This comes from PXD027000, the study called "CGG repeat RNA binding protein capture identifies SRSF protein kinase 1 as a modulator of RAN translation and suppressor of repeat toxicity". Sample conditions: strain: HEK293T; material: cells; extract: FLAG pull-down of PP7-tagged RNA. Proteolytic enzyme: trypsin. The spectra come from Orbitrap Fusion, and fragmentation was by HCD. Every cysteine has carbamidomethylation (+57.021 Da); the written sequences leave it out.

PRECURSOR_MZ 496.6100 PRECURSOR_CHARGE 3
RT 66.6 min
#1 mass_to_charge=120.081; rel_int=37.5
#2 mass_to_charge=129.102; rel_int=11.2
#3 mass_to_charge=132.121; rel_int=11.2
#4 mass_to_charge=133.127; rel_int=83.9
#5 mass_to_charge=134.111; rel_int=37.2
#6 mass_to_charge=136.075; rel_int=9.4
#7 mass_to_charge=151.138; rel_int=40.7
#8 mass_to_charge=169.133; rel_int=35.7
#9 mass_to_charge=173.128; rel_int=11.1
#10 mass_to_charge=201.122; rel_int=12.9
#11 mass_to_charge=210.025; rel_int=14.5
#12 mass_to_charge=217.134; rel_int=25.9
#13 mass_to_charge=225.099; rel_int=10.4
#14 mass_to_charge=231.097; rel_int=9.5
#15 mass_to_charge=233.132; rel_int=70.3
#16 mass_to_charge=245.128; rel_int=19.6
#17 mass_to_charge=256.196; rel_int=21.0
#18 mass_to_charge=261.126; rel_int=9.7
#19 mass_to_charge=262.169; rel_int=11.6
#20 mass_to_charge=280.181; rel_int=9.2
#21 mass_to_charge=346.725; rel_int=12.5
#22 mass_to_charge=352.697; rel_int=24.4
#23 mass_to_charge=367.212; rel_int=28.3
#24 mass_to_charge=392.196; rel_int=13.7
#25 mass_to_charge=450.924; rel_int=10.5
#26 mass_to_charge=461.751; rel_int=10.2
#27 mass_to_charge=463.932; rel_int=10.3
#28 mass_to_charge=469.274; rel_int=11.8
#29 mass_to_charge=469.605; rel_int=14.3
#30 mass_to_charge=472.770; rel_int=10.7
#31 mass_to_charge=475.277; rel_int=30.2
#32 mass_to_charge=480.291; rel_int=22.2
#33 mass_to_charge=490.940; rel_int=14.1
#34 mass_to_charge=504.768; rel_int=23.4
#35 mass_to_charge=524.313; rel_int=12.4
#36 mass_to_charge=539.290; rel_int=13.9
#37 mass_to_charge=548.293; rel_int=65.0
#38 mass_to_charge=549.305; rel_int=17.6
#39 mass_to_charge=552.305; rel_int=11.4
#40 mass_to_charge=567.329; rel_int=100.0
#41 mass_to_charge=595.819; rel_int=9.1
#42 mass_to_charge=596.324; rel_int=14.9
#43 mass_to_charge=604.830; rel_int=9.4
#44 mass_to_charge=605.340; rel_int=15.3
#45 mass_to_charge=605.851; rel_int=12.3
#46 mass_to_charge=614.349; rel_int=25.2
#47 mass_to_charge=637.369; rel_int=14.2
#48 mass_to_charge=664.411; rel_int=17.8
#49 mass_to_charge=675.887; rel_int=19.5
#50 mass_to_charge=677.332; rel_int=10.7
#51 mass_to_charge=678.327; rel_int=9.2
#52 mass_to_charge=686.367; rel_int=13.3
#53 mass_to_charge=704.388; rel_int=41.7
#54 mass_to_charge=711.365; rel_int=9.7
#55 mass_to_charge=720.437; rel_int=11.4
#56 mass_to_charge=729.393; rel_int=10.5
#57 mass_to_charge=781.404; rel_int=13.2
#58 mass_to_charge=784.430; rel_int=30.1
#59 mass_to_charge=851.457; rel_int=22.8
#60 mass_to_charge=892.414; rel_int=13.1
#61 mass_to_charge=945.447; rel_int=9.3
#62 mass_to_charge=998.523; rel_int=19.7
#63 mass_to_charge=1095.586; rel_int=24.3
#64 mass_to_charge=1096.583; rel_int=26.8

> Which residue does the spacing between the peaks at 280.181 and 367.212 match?
The residue mass of serine (S) is 87.032, which matches the gap of 87.031.

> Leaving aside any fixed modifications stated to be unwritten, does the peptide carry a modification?
Modified: yes (oxidation on M1, a SILAC label on K3 and a SILAC label on K12).

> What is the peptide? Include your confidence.
1) M(ox)IK(+4)PFFHSLSEK(+4) [0.99]

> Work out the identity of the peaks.
  120.081 imm F
  133.127 y1-18
  134.111 y1-17
  151.138 y1
  173.128 internal-SL-28
  201.122 internal-SL
  217.134 internal-PF-28
  225.099 internal-HS
  233.132 a2
  245.128 internal-PF
  261.126 b2
  262.169 y2-18
  280.181 y2
  352.697 y6^2+
  367.212 y3
  392.196 internal-PFF
  475.277 precursor-64^3+
  490.940 precursor-17^3+
  504.768 b8^2+
  524.313 internal-K(+4)PFF
  539.290 y9-18^2+
  548.293 y9^2+
  552.305 b9-18^2+
  567.329 y5
  595.819 b10-18^2+
  604.830 b10^2+
  605.340 y10-18^2+
  614.349 y10^2+
  637.369 b5
  704.388 y6
  720.437 b6-64
  784.430 b6
  851.457 y7
  998.523 y8
  1095.586 y9
  1096.583 y9 13C